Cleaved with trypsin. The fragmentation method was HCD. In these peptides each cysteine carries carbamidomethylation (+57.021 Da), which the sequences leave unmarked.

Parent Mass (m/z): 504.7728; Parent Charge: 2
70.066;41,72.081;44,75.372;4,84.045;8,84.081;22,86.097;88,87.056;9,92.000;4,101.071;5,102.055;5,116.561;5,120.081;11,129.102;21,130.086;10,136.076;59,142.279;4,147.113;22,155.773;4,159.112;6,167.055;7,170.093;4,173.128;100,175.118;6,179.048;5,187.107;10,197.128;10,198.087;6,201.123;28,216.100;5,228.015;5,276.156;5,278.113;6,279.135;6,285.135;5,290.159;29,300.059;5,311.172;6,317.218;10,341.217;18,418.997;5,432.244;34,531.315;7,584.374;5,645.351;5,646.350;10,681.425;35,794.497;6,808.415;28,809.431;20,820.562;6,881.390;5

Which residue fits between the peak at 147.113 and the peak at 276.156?
Between the peaks lies a gap of 129.043, matching glutamate (E), for which the residue mass is 129.043.

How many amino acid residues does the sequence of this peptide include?
Length: 8 residues.

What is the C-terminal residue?
Residue: lysine (K).

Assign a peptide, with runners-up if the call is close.
* LSYNVREK (85%)

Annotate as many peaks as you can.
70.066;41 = unknown,72.081;44 = Imm-V,75.372;4 = unknown,84.045;8 = Imm-E-H2O,84.081;22 = Imm-K-NH3,86.097;88 = Imm-L/I,87.056;9 = Imm-N,92.000;4 = unknown,101.071;5 = unknown,102.055;5 = Imm-E,116.561;5 = unknown,120.081;11 = unknown,129.102;21 = y(1)-H2O,130.086;10 = y(1)-NH3,136.076;59 = Imm-Y,142.279;4 = unknown,147.113;22 = y(1),155.773;4 = unknown,159.112;6 = unknown,167.055;7 = unknown,170.093;4 = unknown,173.128;100 = a(2),175.118;6 = unknown,179.048;5 = unknown,187.107;10 = unknown,197.128;10 = unknown,198.087;6 = unknown,201.123;28 = b(2),216.100;5 = unknown,228.015;5 = unknown,276.156;5 = y(2),278.113;6 = internal YN,279.135;6 = unknown,285.135;5 = unknown,290.159;29 = unknown,300.059;5 = unknown,311.172;6 = unknown,317.218;10 = unknown,341.217;18 = unknown,418.997;5 = unknown,432.244;34 = unknown,531.315;7 = y(4),584.374;5 = unknown,645.351;5 = unknown,646.350;10 = unknown,681.425;35 = unknown,794.497;6 = unknown,808.415;28 = y(6),809.431;20 = unknown,820.562;6 = unknown,881.390;5 = unknown